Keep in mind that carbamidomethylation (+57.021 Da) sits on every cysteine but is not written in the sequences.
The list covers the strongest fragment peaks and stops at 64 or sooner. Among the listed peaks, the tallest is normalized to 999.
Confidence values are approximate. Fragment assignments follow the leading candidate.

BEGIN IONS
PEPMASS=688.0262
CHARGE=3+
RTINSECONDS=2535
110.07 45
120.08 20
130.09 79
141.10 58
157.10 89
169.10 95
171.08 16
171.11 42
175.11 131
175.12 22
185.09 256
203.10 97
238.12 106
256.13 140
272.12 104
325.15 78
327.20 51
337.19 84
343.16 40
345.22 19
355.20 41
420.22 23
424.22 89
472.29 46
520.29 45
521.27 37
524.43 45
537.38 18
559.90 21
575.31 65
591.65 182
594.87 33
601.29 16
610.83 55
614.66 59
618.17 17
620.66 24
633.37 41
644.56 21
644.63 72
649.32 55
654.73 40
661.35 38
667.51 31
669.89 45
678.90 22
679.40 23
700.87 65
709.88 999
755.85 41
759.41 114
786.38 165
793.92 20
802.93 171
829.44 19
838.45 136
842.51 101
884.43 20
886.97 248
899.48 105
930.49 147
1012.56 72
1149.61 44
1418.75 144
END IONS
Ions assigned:
imm. H	110.07
internal-PA-CO	141.10
internal-PA	169.10
a2	175.11
y1	175.12
b2-H2O	185.09
b2	203.10
internal-SPA-H2O	238.12
internal-SPA	256.13
b3-H2O	272.12
internal-SPAS	343.16
internal-PASV	355.20
y4	420.22
internal-PTAHL	520.29
y5	521.27
y10++	575.31
y17+++	591.65
y11++	610.83
y18+++	620.66
internal-PTAHLI	633.37
y6	649.32
y12++	661.35
y13-H2O++	700.87
y13++	709.88
y14++	759.41
y7	786.38
y15-H2O++	793.92
y15++	802.93
y16-H2O++	829.44
y16++	838.45
y17++	886.97
y8	899.48
y18++	930.49
y9	1012.56
y10	1149.61
y13	1418.75
First choice: TTSPASVPTAHLIHQTTGSR
Certainty: 99%
Alternative assignments: nothing close
Modified residues: none
Molecular formula: C87H144N28O30
Calculated mass: 2061.0603 Da
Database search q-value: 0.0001
From protein: Rho GTPase-activating protein 21 (Arhgap21, Q6DFV3)
Neutral mass: 2061.057 Da

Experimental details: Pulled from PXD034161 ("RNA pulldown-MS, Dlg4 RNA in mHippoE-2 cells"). This one is from Mus musculus. Digestion protease: trypsin. Note that the instrument was Q Exactive HF.